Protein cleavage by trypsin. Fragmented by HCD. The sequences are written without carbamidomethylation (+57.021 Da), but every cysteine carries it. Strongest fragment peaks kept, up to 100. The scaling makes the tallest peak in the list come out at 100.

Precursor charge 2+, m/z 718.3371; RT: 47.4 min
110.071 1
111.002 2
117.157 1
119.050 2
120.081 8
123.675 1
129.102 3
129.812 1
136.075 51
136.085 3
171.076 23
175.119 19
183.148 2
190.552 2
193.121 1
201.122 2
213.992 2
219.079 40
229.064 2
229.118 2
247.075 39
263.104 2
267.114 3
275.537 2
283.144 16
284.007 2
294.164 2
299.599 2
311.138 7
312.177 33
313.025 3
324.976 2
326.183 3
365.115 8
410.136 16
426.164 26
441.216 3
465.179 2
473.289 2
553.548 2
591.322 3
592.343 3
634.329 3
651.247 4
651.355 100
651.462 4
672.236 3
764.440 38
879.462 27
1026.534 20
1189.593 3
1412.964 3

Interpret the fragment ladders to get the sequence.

Precursor neutral mass is 1434.660 Da (m/z 718.3371, charge state 2+).

Starting from water plus a proton (19.018), the y series reads from the C-terminus:
y1 175.119: +156.101 = R
y2 312.177: +137.058 = H
y3 441.216: +129.039 = E
y5 651.355: +210.139 = possibly L/I + P
y6 764.440: +113.085 = L/I
y7 879.462: +115.022 = D
y8 1026.534: +147.072 = F
y9 1189.593: +163.059 = Y
How far from the last y ion to MH+? 246.07 = possibly D + M

b ladder as read from the N-terminus, with a proton (1.007) as the base:
b2 247.075: +246.068 = possibly D + M
b3 410.136: +163.061 = Y
b5 672.236: +262.100 = possibly D + F, or M + M

Result: [246.068]YFDL[210.139]EHR, incomplete where a mass is shown. Read L as L or I.

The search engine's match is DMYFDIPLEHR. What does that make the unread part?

246.068: DM, 246.067 by calculation
210.139: PL, 210.137 by calculation
The whole peptide comes to 1434.660 Da, against 1434.660 measured.

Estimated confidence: 0.99
Interpreted peaks: 175.119 y1, 312.177 y2, 441.216 y3, 651.355 y5, 326.183 y5 2+, 764.440 y6, 879.462 y7, 1026.534 y8, 1189.593 y9, 247.075 b2, 410.136 b3, 672.236 b5, 634.329 y5-NH3, 229.064 b2-H2O, 219.079 a2, 201.122 int. DI-CO, 229.118 int. DI, 263.104 int. FD, 283.144 int. YF-CO, 311.138 int. YF, 426.164 int. YFD, 110.071 immonium H, 120.081 immonium F, 136.075 immonium Y